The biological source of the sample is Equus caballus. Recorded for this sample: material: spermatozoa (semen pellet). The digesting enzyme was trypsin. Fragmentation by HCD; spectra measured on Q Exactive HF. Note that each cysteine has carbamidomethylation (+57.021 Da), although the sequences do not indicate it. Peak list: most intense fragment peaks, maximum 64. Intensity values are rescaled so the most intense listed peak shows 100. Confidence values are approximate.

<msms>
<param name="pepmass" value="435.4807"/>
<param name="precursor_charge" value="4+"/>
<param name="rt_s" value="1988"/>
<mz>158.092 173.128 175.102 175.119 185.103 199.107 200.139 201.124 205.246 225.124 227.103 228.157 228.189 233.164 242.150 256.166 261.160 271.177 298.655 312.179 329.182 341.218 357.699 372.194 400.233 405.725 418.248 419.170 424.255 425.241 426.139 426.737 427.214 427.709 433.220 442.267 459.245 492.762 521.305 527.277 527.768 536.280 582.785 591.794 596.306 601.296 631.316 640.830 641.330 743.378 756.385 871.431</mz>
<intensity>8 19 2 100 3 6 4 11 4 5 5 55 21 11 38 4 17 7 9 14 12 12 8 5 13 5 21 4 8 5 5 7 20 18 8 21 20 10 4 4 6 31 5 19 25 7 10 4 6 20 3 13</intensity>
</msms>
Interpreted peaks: 175.119 (y1); 312.179 (y2); 459.245 (y3); 596.306 (y4); 298.655 (y4^2); 743.378 (y5); 372.194 (y5^2); 871.431 (y6); 492.762 (y7^2); 536.280 (y8^2); 433.220 (y10^3); 242.150 (b2); 341.218 (b3); 442.267 (b4); 640.830 (b11^2); 158.092 (y1-NH3); 427.709 (y6-NH3^2); 527.277 (y8-H2O^2); 527.768 (y8-NH3^2); 591.794 (y9-H2O^2); 225.124 (b2-NH3); 424.255 (b4-H2O); 425.241 (b4-NH3); 521.305 (b5-H2O); 173.128 (int VT-CO); 199.107 (int TP); 201.124 (int VT); 227.103 (int PE); 329.182 (int QVT); 641.330 (b11^2 iso1)
Best candidate: IQVTPESLQFHFHR
Assignment confidence: high
Chemical formula: C80H119N23O21
Theoretical neutral mass: 1737.8951 Da
Precursor error: -0.8 ppm
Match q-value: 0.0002
Observed mass: 1737.894 Da